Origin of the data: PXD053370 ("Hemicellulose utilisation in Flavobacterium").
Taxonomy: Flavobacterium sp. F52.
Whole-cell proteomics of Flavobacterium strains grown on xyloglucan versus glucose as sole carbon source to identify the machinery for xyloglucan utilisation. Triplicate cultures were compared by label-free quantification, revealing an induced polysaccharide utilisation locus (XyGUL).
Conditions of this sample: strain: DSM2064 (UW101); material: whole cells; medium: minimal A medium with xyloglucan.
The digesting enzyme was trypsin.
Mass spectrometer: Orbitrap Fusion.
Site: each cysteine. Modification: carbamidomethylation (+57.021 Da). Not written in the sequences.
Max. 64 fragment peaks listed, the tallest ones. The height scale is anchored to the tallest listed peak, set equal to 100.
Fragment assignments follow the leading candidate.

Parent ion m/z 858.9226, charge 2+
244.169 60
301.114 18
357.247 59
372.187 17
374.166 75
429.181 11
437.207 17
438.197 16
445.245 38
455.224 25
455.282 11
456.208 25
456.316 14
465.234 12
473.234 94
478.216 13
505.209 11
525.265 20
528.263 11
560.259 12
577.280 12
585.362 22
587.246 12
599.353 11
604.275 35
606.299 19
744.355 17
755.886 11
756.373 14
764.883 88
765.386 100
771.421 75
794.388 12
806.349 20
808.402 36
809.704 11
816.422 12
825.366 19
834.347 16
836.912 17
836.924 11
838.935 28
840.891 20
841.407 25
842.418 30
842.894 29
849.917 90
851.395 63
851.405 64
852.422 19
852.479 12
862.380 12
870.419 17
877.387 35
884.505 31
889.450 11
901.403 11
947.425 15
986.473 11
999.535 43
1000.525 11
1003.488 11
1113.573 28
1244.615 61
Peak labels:
ion	m/z
y2 +PK	244.169
y3 +L	357.247
y4 +V	456.316
y5 +E	585.362
y7 +GE	771.421
y8 +L	884.505
y9 +D	999.535
y10 +N	1113.573
y11 +M	1244.615
y14 2+ +QGV	764.883
y15 2+ +S	808.402
b4	374.166
b5 +V	473.234
b6 +M	604.275
y14-H2O 2+	755.886
y14-NH3 2+	756.373
b5-H2O	455.224
b5-NH3	456.208
b6-NH3	587.246
precursor-H2O 2+	849.917
int. SQGV	372.187
y14 2+ M+1	765.386
Peptide: TSQGVMNDLGEEVLPK
P(correct): 0.99
PTMs: none | Molecular formula: C72H121N19O27S | Precursor error: -5.4 ppm | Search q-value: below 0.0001 | Order taken from the database: Q3-G4, G10-E11, P15-K16